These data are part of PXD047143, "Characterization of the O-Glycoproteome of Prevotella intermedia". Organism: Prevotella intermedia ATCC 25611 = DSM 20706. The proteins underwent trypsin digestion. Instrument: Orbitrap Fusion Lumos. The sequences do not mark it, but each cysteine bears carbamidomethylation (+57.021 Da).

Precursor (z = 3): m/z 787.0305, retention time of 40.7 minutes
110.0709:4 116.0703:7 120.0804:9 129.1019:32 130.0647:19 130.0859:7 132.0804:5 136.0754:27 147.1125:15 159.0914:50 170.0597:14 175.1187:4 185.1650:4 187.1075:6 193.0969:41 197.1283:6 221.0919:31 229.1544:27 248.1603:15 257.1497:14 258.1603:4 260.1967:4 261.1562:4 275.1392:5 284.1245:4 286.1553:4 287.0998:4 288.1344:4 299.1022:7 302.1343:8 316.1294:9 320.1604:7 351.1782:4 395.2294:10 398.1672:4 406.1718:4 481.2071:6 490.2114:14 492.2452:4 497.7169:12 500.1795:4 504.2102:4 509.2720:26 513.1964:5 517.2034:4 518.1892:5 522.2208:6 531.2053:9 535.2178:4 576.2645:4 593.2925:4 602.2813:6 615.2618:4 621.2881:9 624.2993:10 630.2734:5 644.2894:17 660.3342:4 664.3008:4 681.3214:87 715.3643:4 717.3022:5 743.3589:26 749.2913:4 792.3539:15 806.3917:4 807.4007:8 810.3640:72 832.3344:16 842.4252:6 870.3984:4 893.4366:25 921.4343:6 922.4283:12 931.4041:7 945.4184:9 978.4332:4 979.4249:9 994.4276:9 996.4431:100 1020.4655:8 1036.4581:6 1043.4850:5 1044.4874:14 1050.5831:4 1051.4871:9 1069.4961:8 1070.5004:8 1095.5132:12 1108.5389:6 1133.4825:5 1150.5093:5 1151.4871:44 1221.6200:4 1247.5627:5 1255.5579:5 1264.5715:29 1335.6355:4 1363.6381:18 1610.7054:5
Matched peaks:
147.1125: y1
248.1603: y2
395.2294: y3
509.2720: y4
624.2993: y5
681.3214: y6
810.3640: y7
996.4431: y8
1095.5132: y9
1610.7054: y14
1020.4655: y18²⁺
221.0919: b2
320.1604: b3
522.2208: b5
621.2881: b6
921.4343: b9
1036.4581: b10
1151.4871: b11
1264.5715: b12
1363.6381: b13
129.1019: y1-H2O
130.0859: y1-NH3
116.0703: y2-NH3²⁺
492.2452: y4-NH3
664.3008: y6-NH3
792.3539: y7-H2O
978.4332: y8-H2O
979.4249: y8-NH3
490.2114: y8-NH3²⁺
504.2102: b5-H2O
1133.4825: b11-H2O
193.0969: a2
593.2925: a6
893.4366: a9
1335.6355: a13
187.1075: int VS
258.1603: int VW-CO
284.1245: int VSD-H2O
286.1553: int VW
287.0998: int GDN
288.1344: int WE-CO
302.1343: int VSD
316.1294: int WE
120.0804: Imm-F
136.0754: Imm-Y
159.0914: Imm-W
Peptide call: GYVSDVKGDN[+0.9840]DLVWEGDNFTK
Conf.: very high
Could also be: none
Elemental formula: C104H151N25O38; Calculated mass: 2358.0652 Da; Intensity explained: 67%; Cleavages seen: 17 of 20; Precursor neutral mass: 2358.070 Da; Order taken from the database: G1-Y2, S4-D5, G8-D9